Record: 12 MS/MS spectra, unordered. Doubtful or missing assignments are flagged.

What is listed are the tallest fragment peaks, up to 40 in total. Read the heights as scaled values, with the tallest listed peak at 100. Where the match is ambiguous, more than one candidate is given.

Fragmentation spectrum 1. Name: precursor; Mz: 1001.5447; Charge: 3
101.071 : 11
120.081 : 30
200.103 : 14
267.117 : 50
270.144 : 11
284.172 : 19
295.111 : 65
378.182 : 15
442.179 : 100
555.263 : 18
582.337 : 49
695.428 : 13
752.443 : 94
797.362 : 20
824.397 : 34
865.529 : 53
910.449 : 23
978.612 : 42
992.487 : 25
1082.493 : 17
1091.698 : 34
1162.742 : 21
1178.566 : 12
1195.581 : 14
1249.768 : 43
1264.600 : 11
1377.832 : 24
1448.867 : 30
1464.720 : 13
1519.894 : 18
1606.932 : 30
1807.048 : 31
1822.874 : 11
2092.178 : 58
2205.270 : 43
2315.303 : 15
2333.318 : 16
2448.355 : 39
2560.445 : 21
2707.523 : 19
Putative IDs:
* M(ox)FFLNQLGDISLSAAQSALLLGIGLQHK as its M+1 isotope - 99%
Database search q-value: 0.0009
Residues whose order the peaks leave open: M1-F2, G8-D9, S11-L12, G24-Q26, H27-K28
Ions assigned:
101.071 : 11 [Q immonium]
120.081 : 30 [F immonium]
200.103 : 14 [internal-AQ]
267.117 : 50 [a2]
270.144 : 11 [?]
284.172 : 19 [y2]
295.111 : 65 [b2]
378.182 : 15 [b3-CH4SO]
442.179 : 100 [b3]
555.263 : 18 [b4]
582.337 : 49 [y5]
695.428 : 13 [y6]
752.443 : 94 [y7]
797.362 : 20 [b6]
824.397 : 34 [?]
865.529 : 53 [y8]
910.449 : 23 [b7]
978.612 : 42 [y9]
992.487 : 25 [?]
1082.493 : 17 [b9]
1091.698 : 34 [y10]
1162.742 : 21 [y11]
1178.566 : 12 [b10-NH3]
1195.581 : 14 [b10]
1249.768 : 43 [y12]
1264.600 : 11 [b11-H2O]
1377.832 : 24 [y13]
1448.867 : 30 [y14]
1464.720 : 13 [b13-H2O]
1519.894 : 18 [y15]
1606.932 : 30 [y16]
1807.048 : 31 [y18]
1822.874 : 11 [b17-NH3]
2092.178 : 58 [y21]
2205.270 : 43 [y22]
2315.303 : 15 [y23-H2O]
2333.318 : 16 [y23]
2448.355 : 39 [?]
2560.445 : 21 [y25]
2707.523 : 19 [y26]

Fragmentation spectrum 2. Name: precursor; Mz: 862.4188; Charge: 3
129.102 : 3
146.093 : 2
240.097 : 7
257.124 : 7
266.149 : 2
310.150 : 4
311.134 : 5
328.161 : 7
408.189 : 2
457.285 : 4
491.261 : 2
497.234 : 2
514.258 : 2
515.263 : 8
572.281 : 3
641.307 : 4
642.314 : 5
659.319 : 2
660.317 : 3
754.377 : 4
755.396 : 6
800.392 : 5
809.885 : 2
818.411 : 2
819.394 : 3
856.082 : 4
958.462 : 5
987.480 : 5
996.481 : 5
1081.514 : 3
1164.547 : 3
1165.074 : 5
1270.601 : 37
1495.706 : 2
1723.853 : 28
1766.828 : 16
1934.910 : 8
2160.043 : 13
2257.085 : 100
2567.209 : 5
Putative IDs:
* QQAPPAGPAPSSGPAPSGAGGEEEPKGR as its M+1 isotope - 90%
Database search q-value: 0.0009
Residues whose order the peaks leave open: P5-A6, P8-A9, P10-S12, G13-A15, P16-A19, G20-E24, P25-R28
Ions assigned:
129.102 : 3 [?]
146.093 : 2 [?]
240.097 : 7 [b2-NH3]
257.124 : 7 [b2]
266.149 : 2 [internal-APP]
310.150 : 4 [b3-H2O]
311.134 : 5 [b3-NH3]
328.161 : 7 [b3]
408.189 : 2 [b4-NH3]
457.285 : 4 [y4]
491.261 : 2 [internal-PPAGPA]
497.234 : 2 [internal-PAPSSG]
514.258 : 2 [?]
515.263 : 8 [?]
572.281 : 3 [?]
641.307 : 4 [?]
642.314 : 5 [?]
659.319 : 2 [?]
660.317 : 3 [?]
754.377 : 4 [?]
755.396 : 6 [?]
800.392 : 5 [b9-H2O]
809.885 : 2 [?]
818.411 : 2 [b9]
819.394 : 3 [y27+++]
856.082 : 4 [prec-H2O+++]
958.462 : 5 [y9]
987.480 : 5 [y22-H2O++]
996.481 : 5 [y22++]
1081.514 : 3 [?]
1164.547 : 3 [y26++]
1165.074 : 5 [?]
1270.601 : 37 [y13]
1495.706 : 2 [y16]
1723.853 : 28 [?]
1766.828 : 16 [y19]
1934.910 : 8 [y21]
2160.043 : 13 [y24]
2257.085 : 100 [y25]
2567.209 : 5 [?]

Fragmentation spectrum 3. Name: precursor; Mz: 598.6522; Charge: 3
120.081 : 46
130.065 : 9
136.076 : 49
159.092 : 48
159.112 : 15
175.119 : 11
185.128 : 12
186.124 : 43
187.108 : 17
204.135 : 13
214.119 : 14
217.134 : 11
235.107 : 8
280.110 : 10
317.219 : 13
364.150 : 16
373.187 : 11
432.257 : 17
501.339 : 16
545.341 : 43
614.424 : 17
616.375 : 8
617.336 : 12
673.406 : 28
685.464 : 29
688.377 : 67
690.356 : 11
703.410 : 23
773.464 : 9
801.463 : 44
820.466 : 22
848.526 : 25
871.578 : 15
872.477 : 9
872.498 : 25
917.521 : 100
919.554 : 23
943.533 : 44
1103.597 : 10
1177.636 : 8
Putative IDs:
* NVTDFLWPFQLSVAR as its M+1 isotope - 99%
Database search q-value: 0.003
Residues whose order the peaks leave open: N1-V2, T3-L6, S12-A14
Ions assigned:
120.081 : 46 [F immonium]
130.065 : 9 [?]
136.076 : 49 [?]
159.092 : 48 [W immonium]
159.112 : 15 [internal-SV-CO]
175.119 : 11 [y1]
185.128 : 12 [?]
186.124 : 43 [a2]
187.108 : 17 [internal-SV]
204.135 : 13 [?]
214.119 : 14 [b2]
217.134 : 11 [?]
235.107 : 8 [?]
280.110 : 10 [?]
317.219 : 13 [?]
364.150 : 16 [internal-TDF]
373.187 : 11 [internal-PFQ]
432.257 : 17 [y4]
501.339 : 16 [?]
545.341 : 43 [y5]
614.424 : 17 [?]
616.375 : 8 [?]
617.336 : 12 [?]
673.406 : 28 [y6]
685.464 : 29 [?]
688.377 : 67 [?]
690.356 : 11 [?]
703.410 : 23 [?]
773.464 : 9 [?]
801.463 : 44 [?]
820.466 : 22 [y7]
848.526 : 25 [?]
871.578 : 15 [?]
872.477 : 9 [?]
872.498 : 25 [?]
917.521 : 100 [y8]
919.554 : 23 [?]
943.533 : 44 [?]
1103.597 : 10 [y9]
1177.636 : 8 [?]

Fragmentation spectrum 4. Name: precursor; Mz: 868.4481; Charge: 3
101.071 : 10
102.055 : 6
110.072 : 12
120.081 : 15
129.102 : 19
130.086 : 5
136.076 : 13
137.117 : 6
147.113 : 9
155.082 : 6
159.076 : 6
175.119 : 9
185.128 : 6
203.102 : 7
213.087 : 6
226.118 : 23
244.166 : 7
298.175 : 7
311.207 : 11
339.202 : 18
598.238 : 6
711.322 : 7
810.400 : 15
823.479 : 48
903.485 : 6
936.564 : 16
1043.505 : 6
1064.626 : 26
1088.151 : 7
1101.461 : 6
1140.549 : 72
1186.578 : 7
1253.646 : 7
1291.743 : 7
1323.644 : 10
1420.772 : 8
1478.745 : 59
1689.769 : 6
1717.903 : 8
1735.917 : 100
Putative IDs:
* LAGPQAFDKNEISSLQTNEGLLEK as its M+1 isotope - 35%
* LAGPQAFDKN(deam)EISSLQTNEGLLEK - 15%
* LAGPQ(deam)AFDKNEISSLQTNEGLLEK - 5%
Ions assigned (top candidate):
101.071 : 10 [Q immonium]
102.055 : 6 [E immonium]
110.072 : 12 [?]
120.081 : 15 [F immonium]
129.102 : 19 [y1-H2O]
130.086 : 5 [y1-NH3]
136.076 : 13 [?]
137.117 : 6 [?]
147.113 : 9 [y1]
155.082 : 6 [?]
159.076 : 6 [?]
175.119 : 9 [?]
185.128 : 6 [b2]
203.102 : 7 [?]
213.087 : 6 [?]
226.118 : 23 [?]
244.166 : 7 [?]
298.175 : 7 [?]
311.207 : 11 [a4]
339.202 : 18 [b4]
598.238 : 6 [?]
711.322 : 7 [?]
810.400 : 15 [?]
823.479 : 48 [?]
903.485 : 6 [y8]
936.564 : 16 [?]
1043.505 : 6 [?]
1064.626 : 26 [?]
1088.151 : 7 [?]
1101.461 : 6 [?]
1140.549 : 72 [?]
1186.578 : 7 [?]
1253.646 : 7 [?]
1291.743 : 7 [?]
1323.644 : 10 [?]
1420.772 : 8 [?]
1478.745 : 59 [?]
1689.769 : 6 [?]
1717.903 : 8 [?]
1735.917 : 100 [?]

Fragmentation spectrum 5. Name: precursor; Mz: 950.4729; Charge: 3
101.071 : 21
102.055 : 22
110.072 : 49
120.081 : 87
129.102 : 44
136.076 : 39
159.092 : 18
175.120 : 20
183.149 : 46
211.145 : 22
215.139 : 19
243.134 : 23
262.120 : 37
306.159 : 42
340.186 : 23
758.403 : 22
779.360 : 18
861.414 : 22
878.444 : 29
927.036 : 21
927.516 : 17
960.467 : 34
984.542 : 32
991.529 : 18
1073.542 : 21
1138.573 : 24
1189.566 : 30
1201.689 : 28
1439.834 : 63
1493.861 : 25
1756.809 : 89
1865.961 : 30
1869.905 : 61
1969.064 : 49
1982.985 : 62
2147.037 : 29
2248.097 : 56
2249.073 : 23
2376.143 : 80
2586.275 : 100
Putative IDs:
* FNPIETYLLGSC(cam)ASDRNIVLYDMR as its M+2 isotope - 90%
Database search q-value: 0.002
Residues whose order the peaks leave open: F1-N2, P3-I4, E5-T6, G10-D22
Ions assigned:
101.071 : 21 [?]
102.055 : 22 [E immonium]
110.072 : 49 [?]
120.081 : 87 [F immonium]
129.102 : 44 [?]
136.076 : 39 [Y immonium]
159.092 : 18 [?]
175.120 : 20 [y1]
183.149 : 46 [internal-PI-CO]
211.145 : 22 [internal-PI]
215.139 : 19 [internal-IE-CO]
243.134 : 23 [internal-IE]
262.120 : 37 [b2]
306.159 : 42 [y2]
340.186 : 23 [internal-PIE]
758.403 : 22 [?]
779.360 : 18 [?]
861.414 : 22 [?]
878.444 : 29 [?]
927.036 : 21 [?]
927.516 : 17 [?]
960.467 : 34 [?]
984.542 : 32 [?]
991.529 : 18 [?]
1073.542 : 21 [y18++]
1138.573 : 24 [?]
1189.566 : 30 [?]
1201.689 : 28 [?]
1439.834 : 63 [?]
1493.861 : 25 [?]
1756.809 : 89 [y15]
1865.961 : 30 [?]
1869.905 : 61 [y16]
1969.064 : 49 [?]
1982.985 : 62 [y17]
2147.037 : 29 [?]
2248.097 : 56 [?]
2249.073 : 23 [?]
2376.143 : 80 [y20]
2586.275 : 100 [y22]

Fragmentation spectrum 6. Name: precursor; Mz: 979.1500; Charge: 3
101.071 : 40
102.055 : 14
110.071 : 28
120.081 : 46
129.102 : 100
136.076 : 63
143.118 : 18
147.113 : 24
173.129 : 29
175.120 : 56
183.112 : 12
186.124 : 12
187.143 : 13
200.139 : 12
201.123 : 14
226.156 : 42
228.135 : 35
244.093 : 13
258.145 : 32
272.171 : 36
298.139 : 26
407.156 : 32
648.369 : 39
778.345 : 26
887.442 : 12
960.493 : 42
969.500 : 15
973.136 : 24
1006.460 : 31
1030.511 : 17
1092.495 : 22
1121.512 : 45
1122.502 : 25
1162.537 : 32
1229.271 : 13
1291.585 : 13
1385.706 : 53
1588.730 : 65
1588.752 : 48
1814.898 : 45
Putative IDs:
* GKEDSKDDVFPKPSIEGVDITAAMNDR as its M+1 isotope - 90%
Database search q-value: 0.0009
Residues whose order the peaks leave open: G1-K2, E3-D8, V9-F10, P11-K12, P13-I15, G17-V18, D19-I20, T21-D26
Ions assigned:
101.071 : 40 [?]
102.055 : 14 [E immonium]
110.071 : 28 [?]
120.081 : 46 [F immonium]
129.102 : 100 [?]
136.076 : 63 [?]
143.118 : 18 [?]
147.113 : 24 [?]
173.129 : 29 [?]
175.120 : 56 [y1]
183.112 : 12 [?]
186.124 : 12 [b2]
187.143 : 13 [?]
200.139 : 12 [?]
201.123 : 14 [?]
226.156 : 42 [?]
228.135 : 35 [?]
244.093 : 13 [?]
258.145 : 32 [?]
272.171 : 36 [?]
298.139 : 26 [b3-NH3]
407.156 : 32 [?]
648.369 : 39 [?]
778.345 : 26 [y7]
887.442 : 12 [?]
960.493 : 42 [?]
969.500 : 15 [?]
973.136 : 24 [prec-NH3+++]
1006.460 : 31 [y9]
1030.511 : 17 [y19++]
1092.495 : 22 [?]
1121.512 : 45 [b10]
1122.502 : 25 [?]
1162.537 : 32 [y11]
1229.271 : 13 [?]
1291.585 : 13 [y12]
1385.706 : 53 [?]
1588.730 : 65 [?]
1588.752 : 48 [y15]
1814.898 : 45 [?]

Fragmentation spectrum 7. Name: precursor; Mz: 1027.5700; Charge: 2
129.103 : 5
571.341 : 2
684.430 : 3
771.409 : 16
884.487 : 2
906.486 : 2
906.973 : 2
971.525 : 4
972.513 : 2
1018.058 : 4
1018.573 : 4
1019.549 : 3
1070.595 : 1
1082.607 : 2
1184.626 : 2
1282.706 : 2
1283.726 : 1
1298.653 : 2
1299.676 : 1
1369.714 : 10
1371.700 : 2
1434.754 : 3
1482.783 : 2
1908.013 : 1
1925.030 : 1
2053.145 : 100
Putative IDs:
* LKSELIANNVSLPGGEQRK as its M+1 isotope - 85%
* LKSELIAN(deam)NVSLPGGEQRK - 5%
A deamidated peptide is hard to tell from a heavier isotope of the unmodified one.
Residues whose order the peaks leave open: L1-K2, S3-L5, A7-N8, P13-K19
Ions assigned (top candidate):
129.103 : 5 [y1-H2O]
571.341 : 2 [b5]
684.430 : 3 [b6]
771.409 : 16 [y7]
884.487 : 2 [y8]
906.486 : 2 [y17++]
906.973 : 2 [?]
971.525 : 4 [y9]
972.513 : 2 [?]
1018.058 : 4 [prec-H2O++]
1018.573 : 4 [prec-NH3++]
1019.549 : 3 [?]
1070.595 : 1 [y10]
1082.607 : 2 [b10]
1184.626 : 2 [y11]
1282.706 : 2 [?]
1283.726 : 1 [?]
1298.653 : 2 [?]
1299.676 : 1 [?]
1369.714 : 10 [y13]
1371.700 : 2 [?]
1434.754 : 3 [?]
1482.783 : 2 [y14]
1908.013 : 1 [?]
1925.030 : 1 [?]
2053.145 : 100 [prec]

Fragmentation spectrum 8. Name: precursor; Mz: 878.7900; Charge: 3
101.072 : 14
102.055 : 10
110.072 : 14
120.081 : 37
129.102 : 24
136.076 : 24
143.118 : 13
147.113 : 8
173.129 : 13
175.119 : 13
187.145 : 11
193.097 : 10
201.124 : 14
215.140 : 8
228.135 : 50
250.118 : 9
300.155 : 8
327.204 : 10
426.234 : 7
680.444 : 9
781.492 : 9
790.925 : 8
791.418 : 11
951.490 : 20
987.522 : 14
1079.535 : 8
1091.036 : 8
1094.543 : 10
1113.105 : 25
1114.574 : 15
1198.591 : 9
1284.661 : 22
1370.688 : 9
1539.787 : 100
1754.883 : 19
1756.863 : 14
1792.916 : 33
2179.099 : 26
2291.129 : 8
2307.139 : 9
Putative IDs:
* INVQGTDLPDPIATFDQLQKEYK as its M+1 isotope - 90%
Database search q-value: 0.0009
Residues whose order the peaks leave open: I1-N2, G5-L8, P9-D10, P11-I12, A13-Y22
Ions assigned:
101.072 : 14 [Q immonium]
102.055 : 10 [E immonium]
110.072 : 14 [?]
120.081 : 37 [F immonium]
129.102 : 24 [y1-H2O]
136.076 : 24 [Y immonium]
143.118 : 13 [?]
147.113 : 8 [y1]
173.129 : 13 [?]
175.119 : 13 [?]
187.145 : 11 [?]
193.097 : 10 [?]
201.124 : 14 [?]
215.140 : 8 [?]
228.135 : 50 [b2]
250.118 : 9 [?]
300.155 : 8 [?]
327.204 : 10 [b3]
426.234 : 7 [?]
680.444 : 9 [?]
781.492 : 9 [?]
790.925 : 8 [y13++]
791.418 : 11 [?]
951.490 : 20 [?]
987.522 : 14 [?]
1079.535 : 8 [?]
1091.036 : 8 [?]
1094.543 : 10 [?]
1113.105 : 25 [?]
1114.574 : 15 [?]
1198.591 : 9 [?]
1284.661 : 22 [?]
1370.688 : 9 [y11]
1539.787 : 100 [?]
1754.883 : 19 [?]
1756.863 : 14 [?]
1792.916 : 33 [y15]
2179.099 : 26 [y19]
2291.129 : 8 [?]
2307.139 : 9 [y20]

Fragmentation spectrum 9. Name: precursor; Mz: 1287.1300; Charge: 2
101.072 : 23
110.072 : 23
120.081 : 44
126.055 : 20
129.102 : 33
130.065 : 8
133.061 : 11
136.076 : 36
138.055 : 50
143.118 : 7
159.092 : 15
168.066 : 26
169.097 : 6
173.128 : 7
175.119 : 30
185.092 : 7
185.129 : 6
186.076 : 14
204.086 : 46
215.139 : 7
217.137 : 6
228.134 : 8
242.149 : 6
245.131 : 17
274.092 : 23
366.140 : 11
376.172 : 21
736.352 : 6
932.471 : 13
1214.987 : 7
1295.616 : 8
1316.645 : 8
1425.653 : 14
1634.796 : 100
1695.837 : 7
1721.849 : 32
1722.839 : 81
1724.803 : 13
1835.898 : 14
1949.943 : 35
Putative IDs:
* MLMFVNISPLEEN(deam)FSESLNSLR as its M+2 isotope - 40%
* MLMFVNISPLEENFSESLN(deam)SLR as its M+2 isotope - 30%
* MLMFVN(deam)ISPLEENFSESLNSLR as its M+2 isotope - 10%
Ions assigned (top candidate):
101.072 : 23 [?]
110.072 : 23 [?]
120.081 : 44 [F immonium]
126.055 : 20 [?]
129.102 : 33 [?]
130.065 : 8 [?]
133.061 : 11 [?]
136.076 : 36 [?]
138.055 : 50 [?]
143.118 : 7 [?]
159.092 : 15 [?]
168.066 : 26 [?]
169.097 : 6 [?]
173.128 : 7 [?]
175.119 : 30 [y1]
185.092 : 7 [?]
185.129 : 6 [?]
186.076 : 14 [?]
204.086 : 46 [?]
215.139 : 7 [?]
217.137 : 6 [a2]
228.134 : 8 [?]
242.149 : 6 [?]
245.131 : 17 [b2]
274.092 : 23 [?]
366.140 : 11 [?]
376.172 : 21 [b3]
736.352 : 6 [b6]
932.471 : 13 [?]
1214.987 : 7 [?]
1295.616 : 8 [?]
1316.645 : 8 [?]
1425.653 : 14 [y12]
1634.796 : 100 [?]
1695.837 : 7 [?]
1721.849 : 32 [?]
1722.839 : 81 [?]
1724.803 : 13 [?]
1835.898 : 14 [y16]
1949.943 : 35 [y17]

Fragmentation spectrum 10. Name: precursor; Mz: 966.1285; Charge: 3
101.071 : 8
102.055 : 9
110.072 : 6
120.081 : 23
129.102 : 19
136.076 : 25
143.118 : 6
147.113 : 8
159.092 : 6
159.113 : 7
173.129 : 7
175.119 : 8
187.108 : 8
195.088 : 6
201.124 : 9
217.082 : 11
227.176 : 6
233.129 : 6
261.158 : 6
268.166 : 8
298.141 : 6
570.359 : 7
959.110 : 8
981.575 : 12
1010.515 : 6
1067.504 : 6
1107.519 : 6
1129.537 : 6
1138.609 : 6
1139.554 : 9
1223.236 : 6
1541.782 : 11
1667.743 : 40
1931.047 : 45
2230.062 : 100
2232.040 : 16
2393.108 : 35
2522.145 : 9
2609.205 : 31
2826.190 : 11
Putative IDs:
* VSVSEYPEQMQEWYHGALKELENK as its M+2 isotope - 90%
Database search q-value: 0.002
Residues whose order the peaks leave open: V1-S2, P7-Y14, H15-E22
Ions assigned:
101.071 : 8 [Q immonium]
102.055 : 9 [E immonium]
110.072 : 6 [H immonium]
120.081 : 23 [?]
129.102 : 19 [y1-H2O]
136.076 : 25 [Y immonium]
143.118 : 6 [?]
147.113 : 8 [y1]
159.092 : 6 [W immonium]
159.113 : 7 [a2]
173.129 : 7 [?]
175.119 : 8 [?]
187.108 : 8 [b2]
195.088 : 6 [internal-HG]
201.124 : 9 [?]
217.082 : 11 [internal-SE]
227.176 : 6 [?]
233.129 : 6 [?]
261.158 : 6 [y2]
268.166 : 8 [b3-H2O]
298.141 : 6 [?]
570.359 : 7 [?]
959.110 : 8 [?]
981.575 : 12 [?]
1010.515 : 6 [?]
1067.504 : 6 [?]
1107.519 : 6 [?]
1129.537 : 6 [?]
1138.609 : 6 [y10]
1139.554 : 9 [?]
1223.236 : 6 [?]
1541.782 : 11 [?]
1667.743 : 40 [?]
1931.047 : 45 [?]
2230.062 : 100 [y18]
2232.040 : 16 [?]
2393.108 : 35 [y19]
2522.145 : 9 [y20]
2609.205 : 31 [y21]
2826.190 : 11 [?]

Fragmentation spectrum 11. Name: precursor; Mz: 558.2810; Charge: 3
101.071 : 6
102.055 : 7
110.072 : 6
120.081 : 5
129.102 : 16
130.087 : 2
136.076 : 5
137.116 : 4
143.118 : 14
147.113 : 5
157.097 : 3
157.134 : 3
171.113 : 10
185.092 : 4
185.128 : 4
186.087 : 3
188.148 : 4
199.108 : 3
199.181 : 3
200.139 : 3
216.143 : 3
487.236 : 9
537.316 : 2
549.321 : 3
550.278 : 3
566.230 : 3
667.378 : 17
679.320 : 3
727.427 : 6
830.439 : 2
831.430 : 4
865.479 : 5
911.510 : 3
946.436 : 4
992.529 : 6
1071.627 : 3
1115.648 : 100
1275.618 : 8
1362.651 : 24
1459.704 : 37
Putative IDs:
* AHNNELEPTPGNTLR(+10) - 75%
Ions assigned:
101.071 : 6 [?]
102.055 : 7 [E immonium]
110.072 : 6 [H immonium]
120.081 : 5 [?]
129.102 : 16 [?]
130.087 : 2 [?]
136.076 : 5 [?]
137.116 : 4 [?]
143.118 : 14 [?]
147.113 : 5 [?]
157.097 : 3 [?]
157.134 : 3 [?]
171.113 : 10 [?]
185.092 : 4 [?]
185.128 : 4 [y1]
186.087 : 3 [?]
188.148 : 4 [?]
199.108 : 3 [?]
199.181 : 3 [?]
200.139 : 3 [?]
216.143 : 3 [?]
487.236 : 9 [?]
537.316 : 2 [?]
549.321 : 3 [?]
550.278 : 3 [?]
566.230 : 3 [b5]
667.378 : 17 [y6]
679.320 : 3 [b6]
727.427 : 6 [?]
830.439 : 2 [?]
831.430 : 4 [?]
865.479 : 5 [y8]
911.510 : 3 [?]
946.436 : 4 [?]
992.529 : 6 [?]
1071.627 : 3 [?]
1115.648 : 100 [?]
1275.618 : 8 [?]
1362.651 : 24 [?]
1459.704 : 37 [?]

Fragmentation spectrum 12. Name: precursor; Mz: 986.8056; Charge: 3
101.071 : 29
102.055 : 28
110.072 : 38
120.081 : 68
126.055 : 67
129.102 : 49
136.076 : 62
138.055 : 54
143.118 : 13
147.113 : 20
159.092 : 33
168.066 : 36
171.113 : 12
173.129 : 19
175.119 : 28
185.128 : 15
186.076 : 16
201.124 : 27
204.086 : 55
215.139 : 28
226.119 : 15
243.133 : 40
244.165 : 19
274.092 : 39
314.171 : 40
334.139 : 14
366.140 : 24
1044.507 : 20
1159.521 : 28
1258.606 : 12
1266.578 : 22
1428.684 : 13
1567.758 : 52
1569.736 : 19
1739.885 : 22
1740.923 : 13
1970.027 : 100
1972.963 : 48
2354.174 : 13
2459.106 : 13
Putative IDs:
* LEALAAAAEEMENSVQEAEENNIEPKK as its M+1 isotope - 60%
Ions assigned:
101.071 : 29 [Q immonium]
102.055 : 28 [E immonium]
110.072 : 38 [?]
120.081 : 68 [?]
126.055 : 67 [?]
129.102 : 49 [y1-H2O]
136.076 : 62 [?]
138.055 : 54 [?]
143.118 : 13 [?]
147.113 : 20 [y1]
159.092 : 33 [?]
168.066 : 36 [?]
171.113 : 12 [?]
173.129 : 19 [?]
175.119 : 28 [?]
185.128 : 15 [?]
186.076 : 16 [?]
201.124 : 27 [?]
204.086 : 55 [?]
215.139 : 28 [a2]
226.119 : 15 [?]
243.133 : 40 [b2]
244.165 : 19 [?]
274.092 : 39 [?]
314.171 : 40 [b3]
334.139 : 14 [?]
366.140 : 24 [?]
1044.507 : 20 [?]
1159.521 : 28 [y20++]
1258.606 : 12 [?]
1266.578 : 22 [?]
1428.684 : 13 [y12]
1567.758 : 52 [?]
1569.736 : 19 [?]
1739.885 : 22 [?]
1740.923 : 13 [?]
1970.027 : 100 [?]
1972.963 : 48 [?]
2354.174 : 13 [?]
2459.106 : 13 [?]

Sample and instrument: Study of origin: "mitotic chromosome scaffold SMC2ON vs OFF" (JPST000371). Origin (species): Gallus gallus. The study compares the protein composition of mitotic chromosome scaffolds from chicken cells with the condensin subunit SMC2 switched on or off. It uses SILAC labelling so that both conditions are mixed and quantified within the same runs. Mitotic chromosome scaffolds isolated from SILAC-labelled cells with SMC2 on or off, mixed, digested and analysed by LC-MS/MS with HCD on an LTQ Orbitrap Velos. Protease for the digest: trypsin. Spectra from LTQ Orbitrap Velos.